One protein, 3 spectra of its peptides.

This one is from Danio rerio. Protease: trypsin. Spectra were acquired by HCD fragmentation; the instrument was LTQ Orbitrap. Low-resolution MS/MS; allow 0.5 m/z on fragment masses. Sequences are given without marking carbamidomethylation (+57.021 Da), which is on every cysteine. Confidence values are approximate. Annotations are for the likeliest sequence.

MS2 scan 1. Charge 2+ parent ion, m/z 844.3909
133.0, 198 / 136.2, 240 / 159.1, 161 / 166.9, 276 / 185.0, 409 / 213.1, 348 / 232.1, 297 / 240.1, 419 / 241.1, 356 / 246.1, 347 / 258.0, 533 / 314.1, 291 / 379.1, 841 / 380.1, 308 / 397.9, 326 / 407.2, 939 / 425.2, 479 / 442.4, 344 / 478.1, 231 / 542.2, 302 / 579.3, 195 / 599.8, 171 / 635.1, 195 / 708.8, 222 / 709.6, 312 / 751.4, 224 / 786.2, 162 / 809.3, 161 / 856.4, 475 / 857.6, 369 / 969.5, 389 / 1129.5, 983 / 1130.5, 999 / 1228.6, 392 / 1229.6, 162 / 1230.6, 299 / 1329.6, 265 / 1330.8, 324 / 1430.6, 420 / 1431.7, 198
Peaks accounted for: 232.1 is y2 +GR; 379.1 is y3 +F; 709.6 is y7; 856.4 is y8 +F; 969.5 is y9 +I; 1129.5 is y10 +C; 1228.6 is y11 +V; 1329.6 is y12 +T; 1430.6 is y13 +T; 258.0 is b2 +QE; 240.1 is b2-H2O; 542.2 is b5-NH3; 380.1 is y3 isotope; 1229.6 is y11 isotope; 1431.7 is y13 isotope
Proposed sequence: QETTVCIFGTGDFGR (99%)

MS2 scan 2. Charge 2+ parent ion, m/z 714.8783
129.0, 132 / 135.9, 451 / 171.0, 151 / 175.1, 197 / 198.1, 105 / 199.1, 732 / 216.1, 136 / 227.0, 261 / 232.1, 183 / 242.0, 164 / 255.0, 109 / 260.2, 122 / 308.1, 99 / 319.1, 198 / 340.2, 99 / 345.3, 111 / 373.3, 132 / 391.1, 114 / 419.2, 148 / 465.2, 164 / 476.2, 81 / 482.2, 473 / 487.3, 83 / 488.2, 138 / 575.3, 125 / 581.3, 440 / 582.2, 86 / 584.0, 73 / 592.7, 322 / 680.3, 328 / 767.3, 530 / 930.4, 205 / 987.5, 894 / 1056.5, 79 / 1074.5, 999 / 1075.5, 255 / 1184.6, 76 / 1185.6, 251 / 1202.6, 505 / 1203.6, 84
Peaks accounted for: 175.1 is y1 +R; 319.1 is y3 +GS; 482.2 is y4 +Y; 581.3 is y5 +V; 680.3 is y6 +V; 767.3 is y7 +S; 930.4 is y8 +Y; 987.5 is y9 +G; 1074.5 is y10 +S; 1202.6 is y11 +Q; 227.0 is b2 +LL; 465.2 is y4-NH3; 1056.5 is y10-H2O; 1184.6 is y11-H2O; 1185.6 is y11-NH3; 199.1 is a2; 135.9 is immonium Y; 582.2 is y5 isotope; 1075.5 is y10 isotope; 1203.6 is y11 isotope
Proposed sequence: LLQSGYSVVYGSR (99%)

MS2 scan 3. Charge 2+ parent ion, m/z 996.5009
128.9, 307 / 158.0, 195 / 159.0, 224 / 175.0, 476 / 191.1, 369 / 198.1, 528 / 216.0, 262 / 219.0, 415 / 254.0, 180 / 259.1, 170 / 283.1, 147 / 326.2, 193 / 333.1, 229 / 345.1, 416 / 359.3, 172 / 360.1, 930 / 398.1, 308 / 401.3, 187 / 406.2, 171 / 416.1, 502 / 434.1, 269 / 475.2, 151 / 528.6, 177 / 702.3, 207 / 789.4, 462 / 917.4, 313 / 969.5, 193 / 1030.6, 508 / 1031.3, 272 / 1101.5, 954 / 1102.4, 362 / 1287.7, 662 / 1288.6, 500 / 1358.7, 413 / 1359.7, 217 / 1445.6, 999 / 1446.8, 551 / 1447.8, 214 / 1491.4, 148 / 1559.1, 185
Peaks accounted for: 175.0 is y1 +R; 360.1 is y3 +AN; 475.2 is y4 +D; 702.3 is y7 +GGL; 789.4 is y8 +S; 917.4 is y9 +Q; 1030.6 is y10 +L; 1101.5 is y11 +A; 1287.7 is y12 +W; 1358.7 is y13 +A; 1445.6 is y14 +S; 219.0 is b2 +AF; 333.1 is b3 +N; 434.1 is b4 +T; 158.0 is y1-NH3; 416.1 is b4-H2O; 191.1 is a2; 406.2 is a4; 159.0 is immonium W; 1102.4 is y11 isotope; 1288.6 is y12 isotope; 1359.7 is y13 isotope; 1446.8 is y14 isotope
Proposed sequence: AFNTISAWALQSGGLDANR (99%)

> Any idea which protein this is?
Metalloreductase STEAP4 (steap4, F1Q9R5).

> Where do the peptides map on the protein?
QETTVCIFGTGDFGR (18-32), LLQSGYSVVYGSR (38-50), AFNTISAWALQSGGLDANR (133-151).

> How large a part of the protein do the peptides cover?
Of 472 residues, they cover 47 (10%).